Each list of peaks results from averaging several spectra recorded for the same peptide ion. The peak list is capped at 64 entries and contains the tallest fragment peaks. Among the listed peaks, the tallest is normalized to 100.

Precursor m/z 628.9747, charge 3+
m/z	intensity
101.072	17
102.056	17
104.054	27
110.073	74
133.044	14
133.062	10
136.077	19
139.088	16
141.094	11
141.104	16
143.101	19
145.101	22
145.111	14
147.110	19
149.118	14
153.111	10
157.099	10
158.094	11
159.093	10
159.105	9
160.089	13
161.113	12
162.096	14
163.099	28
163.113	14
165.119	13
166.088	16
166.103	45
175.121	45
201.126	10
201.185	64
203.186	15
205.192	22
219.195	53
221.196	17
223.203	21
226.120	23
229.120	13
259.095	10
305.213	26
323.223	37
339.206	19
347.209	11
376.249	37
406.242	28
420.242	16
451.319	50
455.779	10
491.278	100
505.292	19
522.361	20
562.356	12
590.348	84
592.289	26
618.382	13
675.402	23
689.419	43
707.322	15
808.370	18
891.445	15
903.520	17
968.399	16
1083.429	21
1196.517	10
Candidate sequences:
* [+304.2054]-ADVVLDC[+57.0215]TDNMATR, confident, 99%
Calculated monoisotopic mass: 1883.9024 Da
Bond coverage: 11 of 13
Species: Escherichia coli
Residues the ladder does not order: N10-M11, A12-T13
Explained peaks: 175.12: y1, 347.21: y3, 592.29: y5, 707.32: y6, 808.37: y7, 968.40: y8, 1083.43: y9, 1196.52: y10, 376.25: b1, 491.28: b2, 590.35: b3, 689.42: b4, 158.09: y1-NH3, 562.36: a3, 104.05: immonium M, 133.04: immonium C(cam), 305.21: tag ion

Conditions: Organism(s): Escherichia coli. Fragmentation was carried out by HCD.